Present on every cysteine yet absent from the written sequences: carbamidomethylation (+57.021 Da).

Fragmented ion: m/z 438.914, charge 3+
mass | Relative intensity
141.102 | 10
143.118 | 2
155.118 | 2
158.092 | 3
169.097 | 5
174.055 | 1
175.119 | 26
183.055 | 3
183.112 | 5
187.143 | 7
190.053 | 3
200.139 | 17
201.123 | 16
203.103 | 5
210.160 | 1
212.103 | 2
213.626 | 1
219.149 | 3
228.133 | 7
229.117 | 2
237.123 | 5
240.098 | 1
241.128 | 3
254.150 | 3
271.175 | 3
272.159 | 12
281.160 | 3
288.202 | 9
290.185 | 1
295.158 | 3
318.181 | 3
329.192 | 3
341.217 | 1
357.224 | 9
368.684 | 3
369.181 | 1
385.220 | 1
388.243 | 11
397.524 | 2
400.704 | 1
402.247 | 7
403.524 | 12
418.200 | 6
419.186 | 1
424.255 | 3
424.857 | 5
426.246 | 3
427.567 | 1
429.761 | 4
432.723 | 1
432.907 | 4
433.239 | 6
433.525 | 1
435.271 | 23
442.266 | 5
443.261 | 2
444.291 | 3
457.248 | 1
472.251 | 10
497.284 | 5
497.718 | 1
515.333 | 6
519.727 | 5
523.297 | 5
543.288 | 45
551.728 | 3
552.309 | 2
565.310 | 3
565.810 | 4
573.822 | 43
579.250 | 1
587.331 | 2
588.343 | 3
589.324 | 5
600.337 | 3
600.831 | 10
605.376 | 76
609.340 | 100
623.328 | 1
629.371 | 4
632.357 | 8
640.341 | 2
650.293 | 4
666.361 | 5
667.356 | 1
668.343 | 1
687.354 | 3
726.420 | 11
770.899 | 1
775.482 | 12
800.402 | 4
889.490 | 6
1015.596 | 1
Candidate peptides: {"PATRYPNLNLR": 0.99}
Theoretical neutral mass: 1313.7204 Da
Explained intensity: 46%
Protein match: [F-actin]-monooxygenase MICAL1 (MICAL1, Q8TDZ2)
Protein positions: 462-472
Neutral mass: 1313.720 Da
Peak labels:
* 609.340 = y10^2+
* 573.822 = y9^2+
* 175.119 = y1
* 200.139 = internal-NL-CO
* 726.420 = y6
* 141.102 = a2
* 600.831 = y10-NH3^2+
* 288.202 = y2
* 228.133 = internal-NL
* 402.247 = y3
* 889.490 = y7
* 433.239 = precursor-NH3^3+
* 515.333 = y4
* 523.297 = y8^2+
* 169.097 = b2
* 629.371 = y5
* 432.907 = precursor-H2O^3+
* 565.810 = y9-NH3^2+ 13C
* 800.402 = b7
* 158.092 = y1-NH3
* 329.192 = internal-ATR
* 600.337 = y10-H2O^2+
* 295.158 = b5^2+
* 271.175 = y2-NH3
* 565.310 = y9-NH3^2+
* 426.246 = b4
* 212.103 = internal-PN
* 552.309 = internal-PNLNL
* 213.626 = b4^2+
* 385.220 = y3-NH3
* 341.217 = internal-LNL
* 400.704 = b7^2+
* 457.248 = b8^2+
* 668.343 = b6-H2O

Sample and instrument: The sample originates from Homo sapiens. A COFRADIC protocol is applied to enrich ubiquitinated peptides from a native human Jurkat cell lysate and map endogenous ubiquitination sites without tagged ubiquitin or remnant antibodies. A single lysate was processed and its COFRADIC fractions were analysed separately by LC-MS/MS. Recorded for this sample: run type: fraction series; strain: Jurkat; material: cell lysate; extract: ubiquitinated peptides (COFRADIC enrichment); method: Q Exactive. Ions fragmented via HCD.